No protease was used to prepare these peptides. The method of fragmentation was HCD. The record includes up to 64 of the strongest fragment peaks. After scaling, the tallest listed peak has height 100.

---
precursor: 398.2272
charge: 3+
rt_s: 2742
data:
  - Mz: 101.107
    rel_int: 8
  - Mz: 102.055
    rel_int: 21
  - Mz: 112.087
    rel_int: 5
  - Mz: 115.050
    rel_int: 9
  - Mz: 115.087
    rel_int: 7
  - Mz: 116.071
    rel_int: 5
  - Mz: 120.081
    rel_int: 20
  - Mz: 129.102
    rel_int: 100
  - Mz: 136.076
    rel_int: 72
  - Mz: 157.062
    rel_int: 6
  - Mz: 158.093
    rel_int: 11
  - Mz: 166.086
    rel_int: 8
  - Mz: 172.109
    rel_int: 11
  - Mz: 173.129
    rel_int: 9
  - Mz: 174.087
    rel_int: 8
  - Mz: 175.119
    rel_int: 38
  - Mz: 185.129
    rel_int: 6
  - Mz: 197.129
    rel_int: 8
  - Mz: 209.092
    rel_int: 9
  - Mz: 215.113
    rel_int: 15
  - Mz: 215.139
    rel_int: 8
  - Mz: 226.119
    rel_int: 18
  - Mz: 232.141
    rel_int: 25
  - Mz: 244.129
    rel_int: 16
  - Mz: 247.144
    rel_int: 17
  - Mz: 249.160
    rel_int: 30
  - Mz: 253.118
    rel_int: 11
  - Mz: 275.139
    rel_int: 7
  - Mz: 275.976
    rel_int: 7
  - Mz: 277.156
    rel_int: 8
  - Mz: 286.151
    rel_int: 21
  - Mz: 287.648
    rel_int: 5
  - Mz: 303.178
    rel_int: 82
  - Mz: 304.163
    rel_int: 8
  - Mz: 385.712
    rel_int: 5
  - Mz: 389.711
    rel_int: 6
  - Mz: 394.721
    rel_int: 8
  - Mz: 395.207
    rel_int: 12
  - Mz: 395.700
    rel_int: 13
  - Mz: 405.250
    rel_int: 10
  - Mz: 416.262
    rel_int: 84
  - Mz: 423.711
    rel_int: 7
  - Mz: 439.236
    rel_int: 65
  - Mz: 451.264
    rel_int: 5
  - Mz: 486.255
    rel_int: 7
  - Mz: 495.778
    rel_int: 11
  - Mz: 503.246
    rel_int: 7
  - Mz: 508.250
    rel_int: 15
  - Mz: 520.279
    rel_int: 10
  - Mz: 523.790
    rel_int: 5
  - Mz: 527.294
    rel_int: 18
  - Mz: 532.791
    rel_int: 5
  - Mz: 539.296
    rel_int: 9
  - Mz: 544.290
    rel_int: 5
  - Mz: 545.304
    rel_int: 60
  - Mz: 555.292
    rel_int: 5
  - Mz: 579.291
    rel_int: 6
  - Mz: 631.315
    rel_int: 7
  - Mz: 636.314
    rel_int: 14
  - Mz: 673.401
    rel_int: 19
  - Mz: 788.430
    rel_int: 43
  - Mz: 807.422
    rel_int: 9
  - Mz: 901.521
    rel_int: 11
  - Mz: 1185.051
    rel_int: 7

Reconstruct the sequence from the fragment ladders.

For precursor m/z 398.2272 and charge 3+: neutral mass 1191.660 Da.

The y series goes from the C-terminus, and its starting value is water plus a proton (19.018):
y1 175.119: +156.101 = R
y2 232.141: +57.022 = G
y3 303.178: +71.037 = A
y4 416.262: +113.084 = L/I
y5 545.304: +129.042 = E
y6 673.401: +128.097 = K
y7 788.430: +115.029 = D
y8 901.521: +113.091 = L/I
Last y ion to MH+: 291.15 = a gap, perhaps K + Y

The b-ion series, read from the N-terminus, with a start of 1.007 (one proton):
b? 405.250: +404.243 = a gap (residues unknown)
b? 520.279: +115.029 = D

What the steps support is [291.15]LDKELAGR; they leave the rest open. L stands for leucine or isoleucine, which have the same mass.

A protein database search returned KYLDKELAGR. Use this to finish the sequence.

- KY: calculated 291.158, observed 291.15
The peptide's calculated mass is 1191.661 Da.

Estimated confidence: 0.99
Assigned peaks: 175.119 (y1), 232.141 (y2), 303.178 (y3), 416.262 (y4), 545.304 (y5), 673.401 (y6), 788.430 (y7), 394.721 (y7 2+), 901.521 (y8), 451.264 (y8 2+), 532.791 (y9 2+), 405.250 (b3), 520.279 (b4), 158.093 (y1-NH3), 215.113 (y2-NH3), 286.151 (y3-NH3), 527.294 (y5-H2O), 385.712 (y7-H2O 2+), 523.790 (y9-H2O 2+), 275.139 (b2-NH3), 503.246 (b4-NH3), 101.107 (a1), 185.129 (LA internal), 244.129 (DK internal), 249.160 (YL-CO internal), 277.156 (YL internal), 486.255 (LDKE internal), 102.055 (imm. E), 112.087 (imm. R-NH3), 136.076 (imm. Y)